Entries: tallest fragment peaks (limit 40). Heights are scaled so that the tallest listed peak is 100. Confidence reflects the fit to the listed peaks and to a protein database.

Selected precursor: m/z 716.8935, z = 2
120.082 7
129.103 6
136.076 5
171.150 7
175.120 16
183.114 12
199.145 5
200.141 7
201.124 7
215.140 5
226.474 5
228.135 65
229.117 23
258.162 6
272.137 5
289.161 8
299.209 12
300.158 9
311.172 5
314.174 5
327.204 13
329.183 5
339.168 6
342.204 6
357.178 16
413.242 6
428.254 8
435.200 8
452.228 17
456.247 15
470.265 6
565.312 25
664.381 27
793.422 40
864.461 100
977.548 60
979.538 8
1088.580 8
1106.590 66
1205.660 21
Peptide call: AGVVEIAEVIYNR (very high, 99%)
Modified residues: none | Formula: C64H105N17O20 | Monoisotopic mass: 1431.7722 Da | Intensity explained: 83% | Bonds covered: 10 of 12 | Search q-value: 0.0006 | Neutral mass: 1431.772 Da | Residues whose order the peaks leave open: A1-V3
Assigned peaks: 136.076 [imm. Y], 171.150 [internal VV-CO], 175.120 [y1], 199.145 [internal VV], 200.141 [a3], 228.135 [b3], 272.137 [y2-NH3], 289.161 [y2], 299.209 [a4], 300.158 [internal AEV], 314.174 [internal EIA], 327.204 [b4], 342.204 [internal VEI], 413.242 [internal VEIA], 428.254 [a5], 435.200 [y3-NH3], 452.228 [y3], 456.247 [b5], 565.312 [y4], 664.381 [y5], 793.422 [y6], 864.461 [y7], 977.548 [y8], 1088.580 [y9-H2O], 1106.590 [y9], 1205.660 [y10]

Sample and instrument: Proteolytic enzyme: trypsin. Fragmentation: HCD.